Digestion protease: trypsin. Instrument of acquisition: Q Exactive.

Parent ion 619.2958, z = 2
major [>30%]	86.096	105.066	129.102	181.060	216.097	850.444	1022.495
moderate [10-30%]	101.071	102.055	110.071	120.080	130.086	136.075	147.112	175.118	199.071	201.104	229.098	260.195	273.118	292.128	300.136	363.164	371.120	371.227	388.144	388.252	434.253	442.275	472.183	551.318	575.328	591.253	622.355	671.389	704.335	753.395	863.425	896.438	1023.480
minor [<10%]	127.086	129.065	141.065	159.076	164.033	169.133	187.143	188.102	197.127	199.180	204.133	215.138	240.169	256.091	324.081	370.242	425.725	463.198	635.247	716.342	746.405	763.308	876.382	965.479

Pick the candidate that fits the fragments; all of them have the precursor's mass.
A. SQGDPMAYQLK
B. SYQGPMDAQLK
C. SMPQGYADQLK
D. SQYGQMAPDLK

Answer: A
How many b and y ions match? 13 for A, 3 for B, 3 for C and 4 for D.

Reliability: secure
Fragment matches: 86.096 -> immonium L/I; 101.071 -> immonium Q; 129.102 -> y1-H2O; 130.086 -> y1-NH3; 136.075 -> immonium Y; 147.112 -> y1; 188.102 -> a2; 199.071 -> b2-NH3; 201.104 -> int PM-CO; 216.097 -> b2; 229.098 -> int PM; 256.091 -> b3-NH3; 260.195 -> y2; 273.118 -> b3; 292.128 -> int YQ; 300.136 -> int PMA; 363.164 -> int AYQ; 370.242 -> y3-H2O; 371.120 -> b4-NH3; 371.227 -> y3-NH3; 388.144 -> b4; 388.252 -> y3; 425.725 -> y7 2+; 463.198 -> int PMAY; 551.318 -> y4; 591.253 -> int PMAYQ; 622.355 -> y5; 753.395 -> y6; 850.444 -> y7; 965.479 -> y8; 1022.495 -> y9